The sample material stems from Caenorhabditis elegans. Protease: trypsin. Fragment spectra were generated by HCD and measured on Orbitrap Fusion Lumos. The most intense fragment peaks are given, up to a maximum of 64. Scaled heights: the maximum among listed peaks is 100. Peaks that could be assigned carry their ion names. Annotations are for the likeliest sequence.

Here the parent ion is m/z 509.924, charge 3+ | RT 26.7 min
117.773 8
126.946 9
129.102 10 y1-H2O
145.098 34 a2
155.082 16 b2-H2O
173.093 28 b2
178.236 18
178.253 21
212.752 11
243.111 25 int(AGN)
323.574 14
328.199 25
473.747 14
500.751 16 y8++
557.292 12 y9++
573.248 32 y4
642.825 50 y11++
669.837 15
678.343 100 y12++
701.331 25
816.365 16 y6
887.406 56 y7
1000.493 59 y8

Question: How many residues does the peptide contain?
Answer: 14 amino acid residues.

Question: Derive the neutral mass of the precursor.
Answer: Multiplying (m/z − 1.00728) by 3 gives a neutral mass of 1526.750 Da.

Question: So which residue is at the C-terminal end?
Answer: Residue: lysine (K).

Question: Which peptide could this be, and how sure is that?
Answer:
1. ATAGNIIADKHC(+57.02)EK (prob. 0.99)

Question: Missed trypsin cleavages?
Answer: Number missed: 1, directly after K10.

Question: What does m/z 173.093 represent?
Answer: m/z 173.093: b2, the first 2 residues (AT), charge 1+.

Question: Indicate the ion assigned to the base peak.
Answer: The ion observed at m/z 678.343 is y12++. It represents the last 12 residues (AGNIIADKHCEK), charge 2+.